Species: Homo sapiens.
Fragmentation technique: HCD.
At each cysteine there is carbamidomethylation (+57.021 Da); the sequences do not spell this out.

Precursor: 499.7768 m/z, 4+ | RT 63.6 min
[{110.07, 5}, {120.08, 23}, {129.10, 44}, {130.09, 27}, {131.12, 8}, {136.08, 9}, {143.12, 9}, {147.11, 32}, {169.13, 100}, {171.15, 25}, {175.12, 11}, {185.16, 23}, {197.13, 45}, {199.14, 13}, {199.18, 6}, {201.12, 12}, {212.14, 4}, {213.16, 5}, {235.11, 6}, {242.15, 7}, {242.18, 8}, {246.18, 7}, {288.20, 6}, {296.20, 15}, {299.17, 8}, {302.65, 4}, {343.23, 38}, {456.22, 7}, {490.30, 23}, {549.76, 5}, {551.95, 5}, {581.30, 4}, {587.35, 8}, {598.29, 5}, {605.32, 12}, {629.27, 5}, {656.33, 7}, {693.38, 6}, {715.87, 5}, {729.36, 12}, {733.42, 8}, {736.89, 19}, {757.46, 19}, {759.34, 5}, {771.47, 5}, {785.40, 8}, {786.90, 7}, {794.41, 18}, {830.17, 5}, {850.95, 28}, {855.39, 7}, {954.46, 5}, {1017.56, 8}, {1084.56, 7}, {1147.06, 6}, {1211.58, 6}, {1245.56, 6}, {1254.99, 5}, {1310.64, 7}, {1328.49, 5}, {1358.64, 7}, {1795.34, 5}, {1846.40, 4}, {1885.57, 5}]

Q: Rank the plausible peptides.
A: PVVLDSPRDGNLKDFPVK (confidence 0.99)

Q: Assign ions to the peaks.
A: imm. F at 120.08, y1-H2O at 129.10, y1-NH3 at 130.09, y1 at 147.11, a2 at 169.13, internal VV-CO at 171.15, internal VL-CO at 185.16, b2 at 197.13, internal VV at 199.14, internal VL at 213.16, internal LK at 242.18, y2 at 246.18, b3 at 296.20, y3 at 343.23, internal DSPR at 456.22, y4 at 490.30, b15^3 at 551.95, y5 at 605.32, y12^2 at 693.38, y6 at 733.42, y13^2 at 736.89, y14-H2O^2 at 785.40, y14^2 at 794.41, y15^2 at 850.95, y9 at 1017.56

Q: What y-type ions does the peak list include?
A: y1, y2, y3, y4, y5, y6, y9, y12, y13, y14 and y15.

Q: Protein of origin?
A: Protein-arginine deiminase type-2 (PADI2, Q9Y2J8), residues 366 to 383.

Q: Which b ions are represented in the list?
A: b2, b3 and b15.